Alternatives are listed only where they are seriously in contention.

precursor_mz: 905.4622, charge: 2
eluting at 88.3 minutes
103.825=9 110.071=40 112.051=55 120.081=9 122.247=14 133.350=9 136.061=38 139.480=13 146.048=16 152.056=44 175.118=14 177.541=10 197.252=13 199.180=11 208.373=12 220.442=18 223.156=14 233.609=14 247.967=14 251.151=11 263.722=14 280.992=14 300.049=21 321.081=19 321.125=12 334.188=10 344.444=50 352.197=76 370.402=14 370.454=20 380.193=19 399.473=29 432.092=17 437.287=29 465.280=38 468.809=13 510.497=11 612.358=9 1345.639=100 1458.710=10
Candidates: {"ITHLPTGIVVECQDER": "toss-up, 60%"}
Observed mass: 1808.910 Da
Interpreted peaks:
m/z 110.071: imm(H)
m/z 175.118: y1
m/z 334.188: b3-H2O
m/z 352.197: b3
m/z 437.287: a4
m/z 465.280: b4
m/z 1345.639: y12
m/z 1458.710: y13

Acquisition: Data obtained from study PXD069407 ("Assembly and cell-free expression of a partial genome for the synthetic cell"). Experimental condition: material: cell-free expression reaction (PURE system); time: 16 h at 37 °C; extract: tryptic digest. The protease here was trypsin. The data come from Q Exactive.